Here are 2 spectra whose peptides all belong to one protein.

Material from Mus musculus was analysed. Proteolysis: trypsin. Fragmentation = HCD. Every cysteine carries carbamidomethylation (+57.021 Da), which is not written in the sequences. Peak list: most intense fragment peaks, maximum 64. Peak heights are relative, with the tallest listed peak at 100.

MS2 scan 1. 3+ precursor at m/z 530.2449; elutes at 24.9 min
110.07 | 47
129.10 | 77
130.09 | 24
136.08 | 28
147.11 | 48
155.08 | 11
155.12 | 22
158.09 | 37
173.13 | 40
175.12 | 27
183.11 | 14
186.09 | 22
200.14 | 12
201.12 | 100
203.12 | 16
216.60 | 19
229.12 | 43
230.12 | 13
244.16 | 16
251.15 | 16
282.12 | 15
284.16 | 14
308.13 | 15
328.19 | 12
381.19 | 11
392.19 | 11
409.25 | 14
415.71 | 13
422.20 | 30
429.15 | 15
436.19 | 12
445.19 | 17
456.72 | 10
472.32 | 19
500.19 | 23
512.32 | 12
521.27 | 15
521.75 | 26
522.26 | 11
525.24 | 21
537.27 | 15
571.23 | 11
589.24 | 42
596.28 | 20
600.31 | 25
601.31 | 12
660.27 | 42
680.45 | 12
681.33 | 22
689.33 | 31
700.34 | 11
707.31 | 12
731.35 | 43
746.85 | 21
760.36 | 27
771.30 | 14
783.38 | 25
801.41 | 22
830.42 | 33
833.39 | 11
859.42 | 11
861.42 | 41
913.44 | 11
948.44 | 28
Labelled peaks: 308.13 y3, 445.19 y4, 589.24 y6, 660.27 y7, 186.09 b2, 537.27 b5, 700.34 b6, 381.19 y4-CH4SO, 525.24 y6-CH4SO, 571.23 y6-H2O, 596.28 y7-CH4SO, 771.30 y8-NH3, 436.19 y9-H2O^2+, 783.38 b7-H2O, 392.19 b7-H2O^2+, 456.72 b8-NH3^2+, 158.09 a2, 282.12 int GSH, 429.15 int GSHM(ox), 110.07 Imm-H, 136.08 Imm-Y
First choice: NAIHTYTQAGSHM(ox)AA (strong) / NAIHTYTQAGSH(ox)MAA (very weak)
The doubt is over which residue is modified.

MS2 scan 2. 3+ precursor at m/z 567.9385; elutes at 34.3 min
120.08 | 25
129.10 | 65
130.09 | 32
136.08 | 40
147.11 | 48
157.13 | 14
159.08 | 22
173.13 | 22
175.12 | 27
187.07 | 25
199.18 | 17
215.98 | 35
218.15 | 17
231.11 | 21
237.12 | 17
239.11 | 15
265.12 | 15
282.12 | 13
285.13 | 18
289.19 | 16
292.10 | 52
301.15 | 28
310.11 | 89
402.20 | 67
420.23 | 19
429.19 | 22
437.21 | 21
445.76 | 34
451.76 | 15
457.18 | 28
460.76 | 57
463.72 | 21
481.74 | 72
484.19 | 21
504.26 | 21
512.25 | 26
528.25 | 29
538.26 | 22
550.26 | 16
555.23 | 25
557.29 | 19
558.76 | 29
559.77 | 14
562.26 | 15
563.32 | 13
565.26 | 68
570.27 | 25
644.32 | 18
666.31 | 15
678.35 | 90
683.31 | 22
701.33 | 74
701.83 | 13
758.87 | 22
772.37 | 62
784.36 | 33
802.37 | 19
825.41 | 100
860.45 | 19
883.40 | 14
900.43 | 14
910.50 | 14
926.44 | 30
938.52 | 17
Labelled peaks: 147.11 y1, 218.15 y2, 289.19 y3, 420.23 y4, 557.29 y5, 644.32 y6, 772.37 y8, 900.43 y9, 701.83 y13^2+, 187.07 b2, 437.21 b4, 538.26 b5, 701.33 b6, 802.37 b7, 129.10 y1-H2O, 130.09 y1-NH3, 883.40 y9-NH3, 683.31 b6-H2O, 784.36 b7-H2O, 159.08 a2, 562.26 prec-NH3^3+, 282.12 int GSH, 301.15 int TQA, 136.08 Imm-Y
First choice: N(deam)AIHTYTQAGSHMAAK (very strong)

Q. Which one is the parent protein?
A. Catalase (Cat, P24270).

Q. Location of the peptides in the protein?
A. NAIHTYTQAGSHMAA (507-521), NAIHTYTQAGSHMAAK (507-522).

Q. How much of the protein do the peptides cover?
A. That is 16 of 527 residues, so 3%.